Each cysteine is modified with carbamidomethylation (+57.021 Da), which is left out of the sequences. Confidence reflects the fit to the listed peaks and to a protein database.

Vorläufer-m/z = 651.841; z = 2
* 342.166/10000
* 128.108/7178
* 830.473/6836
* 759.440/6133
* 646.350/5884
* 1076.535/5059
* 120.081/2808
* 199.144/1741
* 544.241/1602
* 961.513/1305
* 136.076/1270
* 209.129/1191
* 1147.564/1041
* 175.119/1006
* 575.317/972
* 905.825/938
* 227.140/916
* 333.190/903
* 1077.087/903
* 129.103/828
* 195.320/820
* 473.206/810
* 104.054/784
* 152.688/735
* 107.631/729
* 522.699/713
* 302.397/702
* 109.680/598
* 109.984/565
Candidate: (ac)-LADMALALESAR
Confidence in the match: highly likely, 85%
Explained intensity: 82%; Backbone bonds with an ion: 9 of 11; Species: Homo sapiens
Fragment matches:
m/z 342.166: b3
m/z 128.108: a1
m/z 830.473: y8
m/z 759.440: y7
m/z 646.350: y6
m/z 1076.535: y10
m/z 199.144: a2
m/z 544.241: b5
m/z 961.513: y9
m/z 209.129: b2-18
m/z 1147.564: y11
m/z 175.119: y1
m/z 575.317: y5
m/z 227.140: b2
m/z 333.190: y3
m/z 473.206: b4
m/z 104.054: imm M

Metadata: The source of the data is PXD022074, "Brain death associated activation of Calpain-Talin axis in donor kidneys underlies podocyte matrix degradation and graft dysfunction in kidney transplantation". Material from Homo sapiens was analysed. The sample: run type: fraction series; material: kidney cortex biopsy, pooled; fraction: gel slice 16. The protein sample was treated with trypsin for digestion. Mass spectrometer used: Q Exactive HF.